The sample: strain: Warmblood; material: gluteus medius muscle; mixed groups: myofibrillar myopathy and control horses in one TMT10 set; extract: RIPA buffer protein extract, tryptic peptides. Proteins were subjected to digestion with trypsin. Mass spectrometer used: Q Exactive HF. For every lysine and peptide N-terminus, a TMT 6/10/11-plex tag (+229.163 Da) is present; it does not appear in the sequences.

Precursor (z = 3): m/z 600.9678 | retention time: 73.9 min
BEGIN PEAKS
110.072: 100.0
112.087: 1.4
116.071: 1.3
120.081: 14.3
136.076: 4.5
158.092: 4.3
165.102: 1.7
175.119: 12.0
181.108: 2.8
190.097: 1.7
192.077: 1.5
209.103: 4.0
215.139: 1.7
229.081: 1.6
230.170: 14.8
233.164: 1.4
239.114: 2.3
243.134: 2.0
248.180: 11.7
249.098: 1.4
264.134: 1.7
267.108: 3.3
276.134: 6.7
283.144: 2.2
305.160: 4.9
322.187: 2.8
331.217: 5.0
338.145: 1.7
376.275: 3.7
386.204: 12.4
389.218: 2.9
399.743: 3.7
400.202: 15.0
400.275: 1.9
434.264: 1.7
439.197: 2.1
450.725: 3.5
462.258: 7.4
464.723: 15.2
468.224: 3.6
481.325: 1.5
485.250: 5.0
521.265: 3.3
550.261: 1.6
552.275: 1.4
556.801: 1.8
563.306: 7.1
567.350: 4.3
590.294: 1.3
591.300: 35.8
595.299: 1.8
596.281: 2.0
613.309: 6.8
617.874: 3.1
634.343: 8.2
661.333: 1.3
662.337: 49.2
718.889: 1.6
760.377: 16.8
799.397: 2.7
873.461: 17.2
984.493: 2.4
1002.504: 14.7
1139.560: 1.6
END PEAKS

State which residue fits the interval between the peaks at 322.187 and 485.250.
Peak-to-peak difference 163.063; matches tyrosine (Y), residue mass 163.063.

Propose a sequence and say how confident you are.
TMEAHELFQYFR
Certainty: high, 99%

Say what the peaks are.
110.072 = H immonium, 662.337 = b4, 591.300 = b3, 873.461 = y6, 760.377 = y5, 464.723 = b6²⁺, 400.202 = b5²⁺, 230.170 = cleaved tag, 1002.504 = y7, 120.081 = F immonium, 175.119 = y1, 634.343 = a4, 462.258 = b2, 563.306 = a3, 613.309 = y4, 276.134 = int(FQ), 485.250 = y3, 331.217 = b1, 305.160 = y2-NH3, 136.076 = Y immonium, 158.092 = y1-NH3, 209.103 = int(AH), 468.224 = y3-NH3, 267.108 = int(HE), 521.265 = b7²⁺, 389.218 = int(LFQ), 181.108 = int(AH-CO), 322.187 = y2, 799.397 = b5, 984.493 = y7-H2O, 239.114 = int(HE-CO), 439.197 = int(FQY), 596.281 = y4-NH3, 243.134 = int(EL), 595.299 = precursor-NH3³⁺, 338.145 = int(EAH), 434.264 = a2, 215.139 = int(EL-CO), 1139.560 = y8, 249.098 = int(HE-H2O), 112.087 = R-NH3 immonium, 552.275 = int(LFQY)

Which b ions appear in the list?
b1, b2, b3, b4, b5, b6 and b7.

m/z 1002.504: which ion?
Peak m/z 1002.504 -> y7: the last 7 residues (ELFQYFR), charge 1+.

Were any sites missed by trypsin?
Missed cleavages: none.